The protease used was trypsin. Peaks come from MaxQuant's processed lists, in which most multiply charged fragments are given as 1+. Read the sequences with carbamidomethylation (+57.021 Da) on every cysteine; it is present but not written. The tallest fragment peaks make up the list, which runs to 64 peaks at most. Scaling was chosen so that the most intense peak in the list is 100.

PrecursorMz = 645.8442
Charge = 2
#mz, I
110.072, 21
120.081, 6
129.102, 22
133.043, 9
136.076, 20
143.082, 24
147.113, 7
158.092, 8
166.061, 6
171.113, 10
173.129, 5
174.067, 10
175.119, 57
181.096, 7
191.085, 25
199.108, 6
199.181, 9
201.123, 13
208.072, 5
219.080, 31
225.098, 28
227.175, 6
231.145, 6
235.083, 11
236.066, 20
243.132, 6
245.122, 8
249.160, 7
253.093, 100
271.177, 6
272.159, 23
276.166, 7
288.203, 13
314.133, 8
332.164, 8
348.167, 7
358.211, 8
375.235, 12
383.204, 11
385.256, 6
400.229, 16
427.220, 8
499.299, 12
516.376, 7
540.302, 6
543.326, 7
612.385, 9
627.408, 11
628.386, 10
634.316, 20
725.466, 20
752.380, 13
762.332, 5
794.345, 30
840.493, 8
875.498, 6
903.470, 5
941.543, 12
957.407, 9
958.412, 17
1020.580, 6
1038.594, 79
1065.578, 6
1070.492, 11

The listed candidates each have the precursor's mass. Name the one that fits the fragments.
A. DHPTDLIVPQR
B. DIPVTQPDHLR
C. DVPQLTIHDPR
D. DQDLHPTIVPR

Best fit: A
b and y ions with a match: 9 for A, 3 for B, 1 for C and 1 for D.

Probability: 99%
Ion assignments: 253.093 [b2] | 1038.594 [y9] | 175.119 [y1] | 225.098 [a2] | 110.072 [immonium H] | 725.466 [y6] | 400.229 [y3] | 499.299 [y4] | 941.543 [y8] | 383.204 [y3-NH3] | 235.083 [b2-H2O] | 171.113 [int(PT-CO)] | 612.385 [y5] | 199.181 [int(LI-CO)] | 158.092 [y1-NH3] | 314.133 [int(PTD)] | 840.493 [y7] | 427.220 [int(PTDL)] | 181.096 [int(PT-H2O)] | 1020.580 [y9-H2O] | 199.108 [int(PT)] | 540.302 [int(PTDLI)] | 227.175 [int(LI)]